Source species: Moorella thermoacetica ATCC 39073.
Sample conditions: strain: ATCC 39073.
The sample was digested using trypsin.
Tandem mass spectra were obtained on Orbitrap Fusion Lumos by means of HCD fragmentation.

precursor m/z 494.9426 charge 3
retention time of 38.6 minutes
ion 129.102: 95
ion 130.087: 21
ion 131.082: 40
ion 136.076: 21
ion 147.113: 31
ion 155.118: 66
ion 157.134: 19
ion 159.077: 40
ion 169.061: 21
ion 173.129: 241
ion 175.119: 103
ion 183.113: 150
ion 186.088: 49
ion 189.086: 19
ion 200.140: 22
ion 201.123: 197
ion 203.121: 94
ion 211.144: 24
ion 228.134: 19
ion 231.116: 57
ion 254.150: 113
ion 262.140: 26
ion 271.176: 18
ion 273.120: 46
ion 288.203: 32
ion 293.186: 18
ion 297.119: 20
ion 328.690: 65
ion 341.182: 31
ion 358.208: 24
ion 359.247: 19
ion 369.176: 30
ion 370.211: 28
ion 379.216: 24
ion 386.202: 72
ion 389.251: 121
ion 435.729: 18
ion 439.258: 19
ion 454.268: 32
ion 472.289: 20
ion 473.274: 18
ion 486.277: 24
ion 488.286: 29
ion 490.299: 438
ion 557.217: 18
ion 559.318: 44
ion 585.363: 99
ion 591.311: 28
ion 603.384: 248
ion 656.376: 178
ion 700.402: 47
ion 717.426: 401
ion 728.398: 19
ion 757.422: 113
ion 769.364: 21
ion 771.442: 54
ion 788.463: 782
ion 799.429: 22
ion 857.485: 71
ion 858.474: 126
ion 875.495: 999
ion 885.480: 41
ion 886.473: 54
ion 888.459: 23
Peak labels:
y1 +K 147.113
y2 +D 262.140
y5 +PLI 585.363
y5(2+) 293.186
b2 +[Gln->pyro-Glu]-QG 169.061
b3 +Q 297.119
y1-H2O 129.102
y1-NH3 130.087
Best match: [Gln->pyro-Glu]-QGQM[Oxidation]NVLKPLIDK
Chance of being right: 0.85
Mods: cyclisation to pyroglutamate on the N-terminus and oxidation on M4; Elemental formula: C65H111N17O20S; Bonds covered: 5 of 12; Source protein: D-xylose-binding periplasmic protein (Moth_2022, Q2RGX1); Order not fixed by the main ion series: Q1-G2, M4-K8, P9-I11
Likely interfering peptide: VMTPAEALR (2+), giving y1 175.119, b2 231.116, y2 288.203, y4 488.286, y5 559.318, y6 656.376, y7 757.422, y8 888.459